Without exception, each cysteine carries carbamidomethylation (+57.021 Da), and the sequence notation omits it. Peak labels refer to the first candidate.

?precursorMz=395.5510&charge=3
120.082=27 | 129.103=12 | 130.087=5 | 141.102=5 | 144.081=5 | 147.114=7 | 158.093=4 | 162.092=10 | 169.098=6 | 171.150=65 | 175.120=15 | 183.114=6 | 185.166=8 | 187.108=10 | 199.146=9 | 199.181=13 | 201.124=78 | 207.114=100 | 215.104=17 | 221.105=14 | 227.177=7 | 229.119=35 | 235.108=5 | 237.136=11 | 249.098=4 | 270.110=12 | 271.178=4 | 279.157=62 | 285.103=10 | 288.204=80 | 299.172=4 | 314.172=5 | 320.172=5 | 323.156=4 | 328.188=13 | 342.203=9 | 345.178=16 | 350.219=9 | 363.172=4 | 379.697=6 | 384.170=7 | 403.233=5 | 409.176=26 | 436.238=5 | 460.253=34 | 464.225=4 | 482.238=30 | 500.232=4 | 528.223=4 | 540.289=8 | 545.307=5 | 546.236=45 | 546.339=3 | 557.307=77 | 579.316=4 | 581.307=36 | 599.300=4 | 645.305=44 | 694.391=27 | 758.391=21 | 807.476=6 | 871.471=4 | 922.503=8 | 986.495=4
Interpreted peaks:
- 147.114: y1
- 409.176: y3
- 546.236: y4
- 645.305: y5
- 323.156: y5(2+)
- 758.391: y6
- 379.697: y6(2+)
- 871.471: y7
- 436.238: y7(2+)
- 986.495: y8
- 199.146: b2
- 314.172: b3
- 129.103: y1-H2O
- 130.087: y1-NH3
- 345.178: y3-CH4SO
- 482.238: y4-CH4SO
- 528.223: y4-H2O
- 581.307: y5-CH4SO
- 694.391: y6-CH4SO
- 807.476: y7-CH4SO
- 922.503: y8-CH4SO
- 171.150: a2
- 328.188: int. VDL
- 342.203: int. DLI
- 350.219: int. IVH
- 384.170: int. VHM[+15.9949]
Shortlist: {"VVDLIVHM[+15.9949]S[+27.9949]K": 0.90}
Mods: oxidation on M8 and formylation on S9
Theoretical neutral mass: 1183.6271 Da
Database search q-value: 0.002
Order not fixed by the main ion series: M8-S9

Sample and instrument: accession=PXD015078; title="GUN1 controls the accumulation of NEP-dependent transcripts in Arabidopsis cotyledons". Species: Arabidopsis thaliana. Proteolysis: trypsin. Acquisition instrument: Q Exactive.